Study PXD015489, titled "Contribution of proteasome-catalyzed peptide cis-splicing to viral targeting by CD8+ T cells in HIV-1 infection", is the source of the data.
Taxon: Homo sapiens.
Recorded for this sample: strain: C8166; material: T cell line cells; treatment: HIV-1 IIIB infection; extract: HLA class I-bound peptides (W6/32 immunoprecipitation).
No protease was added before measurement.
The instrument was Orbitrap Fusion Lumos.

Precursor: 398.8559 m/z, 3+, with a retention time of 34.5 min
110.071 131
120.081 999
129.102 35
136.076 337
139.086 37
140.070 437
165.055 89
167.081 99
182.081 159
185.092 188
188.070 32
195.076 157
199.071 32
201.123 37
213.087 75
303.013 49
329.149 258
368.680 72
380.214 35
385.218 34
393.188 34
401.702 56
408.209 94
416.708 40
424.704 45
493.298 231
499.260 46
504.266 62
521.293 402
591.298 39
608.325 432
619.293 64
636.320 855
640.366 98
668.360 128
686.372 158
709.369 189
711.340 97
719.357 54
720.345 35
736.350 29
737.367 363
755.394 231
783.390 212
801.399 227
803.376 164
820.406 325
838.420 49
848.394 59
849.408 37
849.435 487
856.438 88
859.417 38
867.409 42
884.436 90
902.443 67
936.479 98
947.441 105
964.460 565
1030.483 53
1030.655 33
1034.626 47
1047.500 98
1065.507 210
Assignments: {"182.081": "y1 +Y", "329.149": "y2 +F", "736.350": "y5 +RNH", "368.680": "y5++", "849.435": "y6 +L", "964.460": "y7 +D", "1065.507": "y8 +T", "416.708": "y6-NH3++", "947.441": "y7-NH3", "1047.500": "y8-H2O", "213.087": "b2-H2O", "711.340": "b6-H2O", "848.394": "b7-H2O", "424.704": "b7-H2O++", "385.218": "int(DLR)", "408.209": "int(RNH)", "499.260": "int(DLRN)", "521.293": "int(LRNH)", "110.071": "imm H", "120.081": "imm F", "136.076": "imm Y"}
Leading candidate: ETDLRNHFY 99%
Elemental formula: C53H75N15O17 | Calculated mass: 1193.5465 Da | Mass error: -0.6 ppm | Share of listed intensity explained: 43% | Bond coverage: 6 of 8 | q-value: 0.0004 | Taxon: Homo sapiens | Precursor neutral mass: 1193.546 Da